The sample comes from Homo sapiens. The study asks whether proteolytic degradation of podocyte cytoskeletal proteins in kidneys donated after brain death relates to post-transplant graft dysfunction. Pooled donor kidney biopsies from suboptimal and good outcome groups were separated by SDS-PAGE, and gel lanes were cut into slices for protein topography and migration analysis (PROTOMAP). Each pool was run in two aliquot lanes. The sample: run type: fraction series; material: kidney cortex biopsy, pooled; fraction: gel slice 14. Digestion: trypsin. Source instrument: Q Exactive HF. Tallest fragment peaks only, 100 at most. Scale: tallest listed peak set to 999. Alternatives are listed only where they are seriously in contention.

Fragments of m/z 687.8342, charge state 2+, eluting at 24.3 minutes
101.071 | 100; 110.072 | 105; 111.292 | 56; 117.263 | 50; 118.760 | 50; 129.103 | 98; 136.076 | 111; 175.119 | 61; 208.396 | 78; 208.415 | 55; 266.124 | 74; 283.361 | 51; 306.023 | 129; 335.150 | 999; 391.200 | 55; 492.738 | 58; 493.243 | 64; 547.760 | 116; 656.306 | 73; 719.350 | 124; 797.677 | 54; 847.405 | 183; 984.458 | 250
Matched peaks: y1 175.119 | y2 335.150 | y6 719.350 | y7 847.405 | y8 984.458 | y8(2+) 492.738 | b3 391.200 | b5 656.306 | internal QH 266.124 | Q immonium 101.071 | H immonium 110.072 | Y immonium 136.076 | y8(2+) iso1 493.243
Sequence: VYQHQVVAN(deam)C(cam)R
Conf.: confident
Modified residues: deamidation on N9 and carbamidomethylation on C10 | Elemental formula: C58H91N19O18S | Monoisotopic mass: 1373.6510 Da | Matched intensity: 75% | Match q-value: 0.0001 | Protein's organism: Homo sapiens | Measured neutral mass: 1373.654 Da | Order not fixed by the main ion series: V1-Q3, V6-N9